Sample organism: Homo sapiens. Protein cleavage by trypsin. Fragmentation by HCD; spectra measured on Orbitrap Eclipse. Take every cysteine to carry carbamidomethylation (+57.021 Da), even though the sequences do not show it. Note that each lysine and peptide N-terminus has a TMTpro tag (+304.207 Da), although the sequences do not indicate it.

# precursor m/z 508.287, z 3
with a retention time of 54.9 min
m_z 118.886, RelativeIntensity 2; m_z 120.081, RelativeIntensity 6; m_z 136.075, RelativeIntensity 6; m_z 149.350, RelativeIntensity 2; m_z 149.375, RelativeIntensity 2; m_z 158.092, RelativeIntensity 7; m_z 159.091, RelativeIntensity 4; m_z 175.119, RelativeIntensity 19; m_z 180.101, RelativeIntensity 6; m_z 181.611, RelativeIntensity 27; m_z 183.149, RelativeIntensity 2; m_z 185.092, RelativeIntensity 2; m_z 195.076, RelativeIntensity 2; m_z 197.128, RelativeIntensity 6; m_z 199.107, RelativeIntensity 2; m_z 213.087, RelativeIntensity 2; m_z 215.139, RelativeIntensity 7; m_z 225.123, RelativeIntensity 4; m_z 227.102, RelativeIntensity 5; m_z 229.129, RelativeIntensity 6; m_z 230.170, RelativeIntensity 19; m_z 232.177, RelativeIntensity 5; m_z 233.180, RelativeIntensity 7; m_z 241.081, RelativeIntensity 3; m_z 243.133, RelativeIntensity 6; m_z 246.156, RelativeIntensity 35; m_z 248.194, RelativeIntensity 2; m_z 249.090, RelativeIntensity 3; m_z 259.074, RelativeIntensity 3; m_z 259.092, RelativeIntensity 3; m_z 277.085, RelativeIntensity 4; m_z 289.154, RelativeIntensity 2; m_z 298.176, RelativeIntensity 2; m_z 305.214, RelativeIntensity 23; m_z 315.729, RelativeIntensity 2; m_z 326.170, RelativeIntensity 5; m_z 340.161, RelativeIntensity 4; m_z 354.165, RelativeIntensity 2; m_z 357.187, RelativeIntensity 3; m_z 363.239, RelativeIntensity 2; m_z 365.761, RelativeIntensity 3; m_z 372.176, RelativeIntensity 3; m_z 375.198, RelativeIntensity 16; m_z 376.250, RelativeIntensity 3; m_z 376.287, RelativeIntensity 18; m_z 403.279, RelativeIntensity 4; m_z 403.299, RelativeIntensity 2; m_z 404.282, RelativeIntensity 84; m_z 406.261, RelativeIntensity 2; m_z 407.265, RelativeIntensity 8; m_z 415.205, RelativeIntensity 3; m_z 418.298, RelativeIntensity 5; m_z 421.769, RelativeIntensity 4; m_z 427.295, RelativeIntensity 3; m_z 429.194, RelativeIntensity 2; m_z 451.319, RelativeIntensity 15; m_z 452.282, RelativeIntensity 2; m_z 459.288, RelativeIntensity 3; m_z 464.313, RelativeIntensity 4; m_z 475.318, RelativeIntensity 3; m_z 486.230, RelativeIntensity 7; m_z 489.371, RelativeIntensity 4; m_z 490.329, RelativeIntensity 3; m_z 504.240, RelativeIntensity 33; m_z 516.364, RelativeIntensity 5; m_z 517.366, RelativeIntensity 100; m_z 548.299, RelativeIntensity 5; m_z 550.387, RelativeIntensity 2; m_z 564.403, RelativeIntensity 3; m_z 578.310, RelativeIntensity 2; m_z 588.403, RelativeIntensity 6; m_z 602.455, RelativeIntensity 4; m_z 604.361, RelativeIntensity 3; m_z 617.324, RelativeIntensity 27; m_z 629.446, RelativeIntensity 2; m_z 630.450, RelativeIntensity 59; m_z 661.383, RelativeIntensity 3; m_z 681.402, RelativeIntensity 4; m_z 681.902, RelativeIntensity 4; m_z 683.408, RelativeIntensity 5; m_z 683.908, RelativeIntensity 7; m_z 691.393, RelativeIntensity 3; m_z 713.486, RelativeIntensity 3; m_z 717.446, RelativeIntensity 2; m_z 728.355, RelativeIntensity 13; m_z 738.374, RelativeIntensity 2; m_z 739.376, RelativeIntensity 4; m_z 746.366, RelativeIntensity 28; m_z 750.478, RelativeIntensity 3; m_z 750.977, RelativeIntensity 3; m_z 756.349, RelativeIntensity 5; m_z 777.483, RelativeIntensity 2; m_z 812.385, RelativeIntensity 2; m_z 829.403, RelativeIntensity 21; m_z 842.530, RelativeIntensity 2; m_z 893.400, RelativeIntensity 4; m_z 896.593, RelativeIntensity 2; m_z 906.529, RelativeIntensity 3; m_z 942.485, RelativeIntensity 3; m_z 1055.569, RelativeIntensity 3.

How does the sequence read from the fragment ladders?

The neutral mass of the precursor (m/z 508.287, 3+) is 1521.839 Da.

With water plus a proton (19.018) as the starting point, the y ladder from the C-terminus reads:
y1 175.119: +156.101 = R
y2 246.156: +71.037 = A
y3 375.198: +129.042 = E
y4 504.240: +129.042 = E
y5 617.324: +113.084 = L/I
y6 746.366: +129.042 = E
y7 893.400: +147.034 = M(+15.99)
Last y ion to MH+: 629.45 = a gap, not read here

The b-ion series, read from the N-terminus, with a start of 1.007 (one proton):
b1 404.282: +403.275 = V with the terminal +304.21
b2 517.366: +113.084 = L/I
b3 630.450: +113.084 = L/I
b4 777.483: +147.033 = M(+15.99)
b5 906.529: +129.046 = E

Result: VLLM[+15.9949]ELEEAR, 1521.840 Da (calculated). Note that the steps do not separate L from I.

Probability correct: 99%
Peak annotations:
y1-NH3	158.092
y1	175.119
EL-CO internal	215.139
EL-H2O internal	225.123
y2-NH3	229.129
EE-H2O internal	241.081
EL internal	243.133
y2	246.156
M[+15.9949]E-CO internal	249.090
M[+15.9949]E-H2O internal	259.074
EE internal	259.092
M[+15.9949]E internal	277.085
intact tag	305.214
ELE-H2O internal	354.165
y3-H2O	357.187
ELE internal	372.176
y3	375.198
a1	376.287
b1	404.282
y4-H2O	486.230
a2	489.371
y4	504.240
b2	517.366
a3	602.455
y5	617.324
b3	630.450
b4-CH4SO	713.486
y6-H2O	728.355
y6	746.366
b4	777.483
y7-CH4SO	829.403
b5-CH4SO	842.530
y7	893.400
b5	906.529
y8-CH4SO	942.485
y9-CH4SO	1055.569